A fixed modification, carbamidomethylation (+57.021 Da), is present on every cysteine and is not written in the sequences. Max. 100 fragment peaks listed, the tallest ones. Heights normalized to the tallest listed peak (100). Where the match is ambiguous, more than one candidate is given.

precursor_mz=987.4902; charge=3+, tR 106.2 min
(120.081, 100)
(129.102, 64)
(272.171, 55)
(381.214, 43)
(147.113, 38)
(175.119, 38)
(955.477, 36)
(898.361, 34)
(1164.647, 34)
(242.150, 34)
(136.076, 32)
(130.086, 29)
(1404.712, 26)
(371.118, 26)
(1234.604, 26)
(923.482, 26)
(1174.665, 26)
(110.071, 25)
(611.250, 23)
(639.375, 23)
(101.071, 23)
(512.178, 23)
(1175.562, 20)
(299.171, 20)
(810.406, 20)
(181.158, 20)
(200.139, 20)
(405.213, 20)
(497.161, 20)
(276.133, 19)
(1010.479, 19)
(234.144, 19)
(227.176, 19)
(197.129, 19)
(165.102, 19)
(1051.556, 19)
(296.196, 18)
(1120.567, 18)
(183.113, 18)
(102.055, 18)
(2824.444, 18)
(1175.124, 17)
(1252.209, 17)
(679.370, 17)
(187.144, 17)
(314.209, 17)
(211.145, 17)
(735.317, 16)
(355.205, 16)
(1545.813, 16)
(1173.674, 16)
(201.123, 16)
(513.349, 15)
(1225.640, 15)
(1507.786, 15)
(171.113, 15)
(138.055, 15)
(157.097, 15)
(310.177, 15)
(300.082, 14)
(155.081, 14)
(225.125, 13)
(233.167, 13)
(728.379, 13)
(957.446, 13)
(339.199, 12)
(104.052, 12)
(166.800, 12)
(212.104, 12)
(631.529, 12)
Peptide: LM[Oxidation]DHVGTEPSIKEDQ[Deamidated]VIQLMNAIFSK (0.80); anything else (0.20)
Identified fragments: immonium Q 101.071, immonium E 102.055, immonium M 104.052, immonium H 110.071, immonium F 120.081, y1-H2O 129.102, y1-NH3 130.086, y1 147.113, b2-CH4SO 197.129, y2 234.144, internal NAI 299.171, y3 381.214, y6 679.370, y7 810.406, b17++ 955.477, b18-H2O++ 1010.479, y9 1051.556, y10 1164.647, y21++ 1175.124, y13 1507.786

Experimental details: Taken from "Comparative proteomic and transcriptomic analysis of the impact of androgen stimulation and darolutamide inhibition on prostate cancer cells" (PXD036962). Sample source (organism): Homo sapiens. Sample conditions: strain: VCaP; material: prostate cancer cell line. Digestion protease: trypsin. Tandem mass spectra were obtained on Q Exactive Plus by means of HCD fragmentation.